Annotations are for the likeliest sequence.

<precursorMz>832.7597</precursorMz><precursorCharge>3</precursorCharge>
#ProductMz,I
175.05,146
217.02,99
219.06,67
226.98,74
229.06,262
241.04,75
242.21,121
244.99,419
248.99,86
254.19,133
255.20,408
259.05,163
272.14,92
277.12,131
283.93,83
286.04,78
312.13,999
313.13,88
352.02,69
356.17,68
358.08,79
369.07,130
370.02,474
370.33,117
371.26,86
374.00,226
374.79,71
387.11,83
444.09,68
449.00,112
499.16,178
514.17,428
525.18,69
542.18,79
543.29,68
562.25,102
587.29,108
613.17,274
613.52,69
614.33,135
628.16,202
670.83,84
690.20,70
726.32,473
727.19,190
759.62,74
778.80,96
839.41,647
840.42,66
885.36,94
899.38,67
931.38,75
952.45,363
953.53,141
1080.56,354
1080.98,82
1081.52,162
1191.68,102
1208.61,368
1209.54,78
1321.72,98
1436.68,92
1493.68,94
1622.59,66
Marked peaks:
  175.05 y1
  312.13 y2
  514.17 y4
  613.17 y5
  726.32 y6
  839.41 y7
  952.45 y8
  1080.56 y9
  1208.61 y10
  1321.72 y11
  1436.68 y12
  1493.68 y13
  885.36 y15(2+)
  255.20 b2
  370.02 b3
  499.16 b4
  628.16 b5
  352.02 b3-18
  226.98 a2
  840.42 y7 13C
  953.53 y8 13C
  1209.54 y10 13C
Rank 1: [+27.9949]-ILDEEVFEGDIQQLLLVSDHR (0.85)
PTMs: formylation on the N-terminus
Monoisotopic mass: 2495.2544 Da
Share of listed intensity explained: 57%
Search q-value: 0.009
Precursor neutral mass: 2495.257 Da

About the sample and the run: Digestion of the proteins employed trypsin. Fragment ions were generated by HCD. Low-resolution MS/MS; allow 0.5 m/z on fragment masses.